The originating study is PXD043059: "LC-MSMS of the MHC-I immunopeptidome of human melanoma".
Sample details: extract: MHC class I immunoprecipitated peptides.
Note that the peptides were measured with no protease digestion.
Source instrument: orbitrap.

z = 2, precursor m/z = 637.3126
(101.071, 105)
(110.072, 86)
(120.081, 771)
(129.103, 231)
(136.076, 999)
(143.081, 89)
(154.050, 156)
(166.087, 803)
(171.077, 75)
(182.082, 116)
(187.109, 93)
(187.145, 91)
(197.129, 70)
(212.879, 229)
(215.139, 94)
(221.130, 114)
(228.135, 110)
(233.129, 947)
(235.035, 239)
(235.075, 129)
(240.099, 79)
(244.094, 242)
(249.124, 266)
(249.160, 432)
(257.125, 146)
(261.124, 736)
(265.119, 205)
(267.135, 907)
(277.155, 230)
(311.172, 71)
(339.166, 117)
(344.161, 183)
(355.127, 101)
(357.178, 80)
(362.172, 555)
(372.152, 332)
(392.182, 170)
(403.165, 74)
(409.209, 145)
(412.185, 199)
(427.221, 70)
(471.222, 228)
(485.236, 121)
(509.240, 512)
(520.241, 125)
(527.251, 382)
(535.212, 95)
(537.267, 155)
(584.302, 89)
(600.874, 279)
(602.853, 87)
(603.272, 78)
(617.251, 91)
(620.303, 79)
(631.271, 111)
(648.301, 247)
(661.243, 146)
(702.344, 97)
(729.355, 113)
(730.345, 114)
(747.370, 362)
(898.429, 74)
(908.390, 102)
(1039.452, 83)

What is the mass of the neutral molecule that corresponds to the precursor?
Taking the proton mass 1.00728 off the m/z and then multiplying by 2 gives 1272.611 Da.

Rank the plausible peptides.
YLDQQVPYTF
Confidence: almost certain, 99%

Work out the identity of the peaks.
- 166.087: y1
- 267.135: y2
- 527.251: y4
- 277.155: b2
- 392.182: b3
- 520.241: b4
- 648.301: b5
- 747.370: b6
- 249.124: y2-18
- 412.185: y3-18
- 509.240: y4-18
- 631.271: b5-17
- 729.355: b6-18
- 730.345: b6-17
- 249.160: a2
- 620.303: a5
- 197.129: internal VP
- 228.135: internal QV
- 233.129: internal PY-28
- 244.094: internal DQ
- 257.125: internal QQ
- 261.124: internal PY
- 265.119: internal YT
- 344.161: internal PYT-18
- 357.178: internal LDQ
- 362.172: internal PYT
- 372.152: internal DQQ
- 471.222: internal DQQV
- 485.236: internal LDQQ
- 101.071: Q immonium
- 120.081: F immonium
- 136.076: Y immonium

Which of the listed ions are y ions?
y1, y2 and y4.